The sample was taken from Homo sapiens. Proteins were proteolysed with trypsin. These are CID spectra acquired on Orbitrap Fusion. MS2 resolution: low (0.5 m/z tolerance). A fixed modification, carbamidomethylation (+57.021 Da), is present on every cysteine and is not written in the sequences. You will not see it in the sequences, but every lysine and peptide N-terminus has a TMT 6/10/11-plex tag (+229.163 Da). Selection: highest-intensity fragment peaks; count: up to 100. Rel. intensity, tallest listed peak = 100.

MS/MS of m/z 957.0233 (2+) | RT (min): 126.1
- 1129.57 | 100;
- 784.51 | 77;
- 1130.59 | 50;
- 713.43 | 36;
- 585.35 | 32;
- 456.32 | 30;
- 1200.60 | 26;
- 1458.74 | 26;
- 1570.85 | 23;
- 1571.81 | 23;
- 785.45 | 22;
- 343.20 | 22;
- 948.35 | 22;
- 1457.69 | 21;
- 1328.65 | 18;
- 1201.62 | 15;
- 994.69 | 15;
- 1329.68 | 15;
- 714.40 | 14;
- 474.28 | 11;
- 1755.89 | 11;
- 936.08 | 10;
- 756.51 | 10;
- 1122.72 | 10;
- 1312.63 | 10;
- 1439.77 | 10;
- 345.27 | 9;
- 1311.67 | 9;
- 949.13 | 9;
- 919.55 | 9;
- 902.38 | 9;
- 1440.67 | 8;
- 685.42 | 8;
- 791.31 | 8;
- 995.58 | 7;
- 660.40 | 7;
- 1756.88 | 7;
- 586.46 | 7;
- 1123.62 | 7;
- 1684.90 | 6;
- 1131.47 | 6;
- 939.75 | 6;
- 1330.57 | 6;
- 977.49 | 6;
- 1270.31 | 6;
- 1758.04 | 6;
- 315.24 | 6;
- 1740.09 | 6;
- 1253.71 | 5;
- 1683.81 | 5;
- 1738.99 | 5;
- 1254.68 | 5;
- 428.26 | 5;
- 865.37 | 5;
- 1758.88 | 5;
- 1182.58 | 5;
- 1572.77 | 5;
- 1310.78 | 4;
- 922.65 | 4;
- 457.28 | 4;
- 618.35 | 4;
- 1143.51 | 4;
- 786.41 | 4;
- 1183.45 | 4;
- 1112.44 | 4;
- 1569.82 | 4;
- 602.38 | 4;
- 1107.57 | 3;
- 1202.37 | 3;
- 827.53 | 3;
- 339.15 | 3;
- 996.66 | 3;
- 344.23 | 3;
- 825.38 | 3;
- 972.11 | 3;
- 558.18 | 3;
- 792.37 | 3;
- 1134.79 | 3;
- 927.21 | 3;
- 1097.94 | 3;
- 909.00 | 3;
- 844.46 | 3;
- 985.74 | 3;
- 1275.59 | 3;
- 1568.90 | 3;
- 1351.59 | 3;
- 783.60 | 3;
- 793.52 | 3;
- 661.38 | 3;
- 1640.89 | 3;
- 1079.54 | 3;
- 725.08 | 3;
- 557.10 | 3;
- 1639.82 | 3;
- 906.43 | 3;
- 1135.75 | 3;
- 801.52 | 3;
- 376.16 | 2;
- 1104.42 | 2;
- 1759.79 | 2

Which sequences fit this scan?
LIEQAPIQMGEEAVR
Assignment confidence: 99%
Runners-up: none in contention

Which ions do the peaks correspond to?
315.24 a1
343.20 b1
345.27 y3
428.26 a2
456.32 b2
474.28 y4
585.35 b3
586.46 b3+i
660.40 y6
661.38 y6+i
685.42 a4
713.43 b4
714.40 b4+i
756.51 a5
784.51 b5
785.45 b5+i
791.31 y7
792.37 y7+i
902.38 y8-NH3
919.55 y8
948.35 precursor-H2O(2+)
977.49 b7-NH3
994.69 b7
995.58 b7+i
1112.44 y10-NH3
1122.72 b8
1123.62 b8+i
1129.57 y10
1130.59 y10+i
1182.58 y11-H2O
1183.45 y11-H2O+i
1200.60 y11
1201.62 y11+i
1253.71 b9
1254.68 b9+i
1310.78 b10
1311.67 y12-NH3
1328.65 y12
1329.68 y12+i
1439.77 b11
1457.69 y13
1568.90 b12
1570.85 y14
1571.81 y14+i
1639.82 b13
1640.89 b13+i
1738.99 b14
1740.09 b14+i

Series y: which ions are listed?
y3, y4, y6, y7, y8, y10, y11, y12, y13 and y14.

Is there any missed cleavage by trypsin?
No missed sites.

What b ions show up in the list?
b1, b2, b3, b4, b5, b7, b8, b9, b10, b11, b12, b13 and b14.